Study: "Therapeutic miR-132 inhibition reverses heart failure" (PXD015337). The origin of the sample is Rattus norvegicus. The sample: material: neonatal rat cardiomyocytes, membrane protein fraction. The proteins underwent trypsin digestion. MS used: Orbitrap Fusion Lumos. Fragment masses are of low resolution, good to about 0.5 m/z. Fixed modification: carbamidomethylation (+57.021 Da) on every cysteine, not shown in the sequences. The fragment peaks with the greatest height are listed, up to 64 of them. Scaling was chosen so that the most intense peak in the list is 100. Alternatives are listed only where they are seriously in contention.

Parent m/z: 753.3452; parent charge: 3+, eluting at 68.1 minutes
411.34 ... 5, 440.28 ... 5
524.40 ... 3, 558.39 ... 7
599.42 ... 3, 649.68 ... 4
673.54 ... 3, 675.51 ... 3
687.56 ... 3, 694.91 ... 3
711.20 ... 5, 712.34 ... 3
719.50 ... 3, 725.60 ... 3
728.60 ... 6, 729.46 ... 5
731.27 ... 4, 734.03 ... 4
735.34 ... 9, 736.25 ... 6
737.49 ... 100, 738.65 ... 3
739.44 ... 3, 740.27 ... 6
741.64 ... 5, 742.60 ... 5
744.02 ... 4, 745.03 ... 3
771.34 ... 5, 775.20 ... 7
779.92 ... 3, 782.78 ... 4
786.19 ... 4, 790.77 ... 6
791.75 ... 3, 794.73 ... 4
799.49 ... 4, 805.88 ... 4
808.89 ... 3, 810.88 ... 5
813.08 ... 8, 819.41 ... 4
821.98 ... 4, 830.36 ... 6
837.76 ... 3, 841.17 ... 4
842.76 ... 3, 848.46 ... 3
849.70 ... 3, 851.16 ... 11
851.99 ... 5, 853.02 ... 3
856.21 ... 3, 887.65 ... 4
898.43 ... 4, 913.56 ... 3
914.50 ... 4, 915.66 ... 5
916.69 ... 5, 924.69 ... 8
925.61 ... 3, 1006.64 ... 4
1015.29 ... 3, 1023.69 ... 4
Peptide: LVAEWEGQDNDSDQLFYTK
Estimated probability: 0.99
Elemental formula: C100H144N24O36
Backbone bonds with an ion: 6 of 18
Measured neutral mass: 2257.014 Da
Residues whose order the peaks leave open: L1-W5, E6-G7, D9-D13, Q14-L15, Y17-K19
Peak labels: 411.34 y3; 558.39 y4; 799.49 y6; 737.49 y12++; 599.42 b5; 913.56 b8; 851.16 b15++